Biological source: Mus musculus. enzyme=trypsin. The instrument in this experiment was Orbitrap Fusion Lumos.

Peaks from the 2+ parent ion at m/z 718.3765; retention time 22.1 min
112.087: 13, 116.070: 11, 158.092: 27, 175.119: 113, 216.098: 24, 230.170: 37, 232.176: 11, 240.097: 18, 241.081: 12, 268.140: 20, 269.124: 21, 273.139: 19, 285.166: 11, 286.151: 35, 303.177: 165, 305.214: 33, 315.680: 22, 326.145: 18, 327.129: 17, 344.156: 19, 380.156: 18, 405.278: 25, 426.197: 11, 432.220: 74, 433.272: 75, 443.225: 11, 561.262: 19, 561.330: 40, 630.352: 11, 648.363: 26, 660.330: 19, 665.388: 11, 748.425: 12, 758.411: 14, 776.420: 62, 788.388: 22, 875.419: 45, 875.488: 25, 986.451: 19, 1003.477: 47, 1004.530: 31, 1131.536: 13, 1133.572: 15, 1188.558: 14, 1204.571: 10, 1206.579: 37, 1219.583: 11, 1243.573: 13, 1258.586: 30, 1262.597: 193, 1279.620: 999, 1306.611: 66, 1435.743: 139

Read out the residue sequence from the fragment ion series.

A neutral mass of 1434.738 Da follows from the precursor at m/z 718.3765 with charge 2+.

y-ion ladder, read starting at the C-terminus, from H2O plus a proton (19.018):
y1 175.119: +156.101 = R
y2 303.177: +128.058 = Q
y3 432.220: +129.043 = E
y4 561.262: +129.042 = E
y5 660.330: +99.068 = V
y6 788.388: +128.058 = Q
y7 875.419: +87.031 = S
y8 1003.477: +128.058 = Q
Delta mass, final y ion to intact peptide (MH+): 432.27 = Q with the terminal +304.21

b series (read from the N-terminus; start 1.007, a proton):
b1 433.272: +432.265 = Q with the terminal +304.21
b2 561.330: +128.058 = Q
b3 648.363: +87.033 = S
b4 776.420: +128.057 = Q
b5 875.488: +99.068 = V
b6 1004.530: +129.042 = E
b7 1133.572: +129.042 = E
End of the b ladder to MH+ - H2O: 284.16 = a gap, perhaps Q + R

Calculated mass 1434.739 Da; matched peptide [+304.2071]-QQSQVEEQR.

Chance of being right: 99%
Marked peaks: 112.09 immonium R-NH3 | 158.09 y1-NH3 | 175.12 y1 | 285.17 y2-H2O | 286.15 y2-NH3 | 303.18 y2 | 305.21 intact tag | 326.15 int. QSQ-H2O | 344.16 int. QSQ | 405.28 a1 | 432.22 y3 | 433.27 b1 | 443.23 int. QSQV | 561.26 y4 | 561.33 b2 | 630.35 b3-H2O | 648.36 b3 | 660.33 y5 | 748.43 a4 | 758.41 b4-H2O | 776.42 b4 | 788.39 y6 | 875.42 y7 | 875.49 b5 | 986.45 y8-NH3 | 1003.48 y8 | 1004.53 b6 | 1133.57 b7 | 1435.74 precursor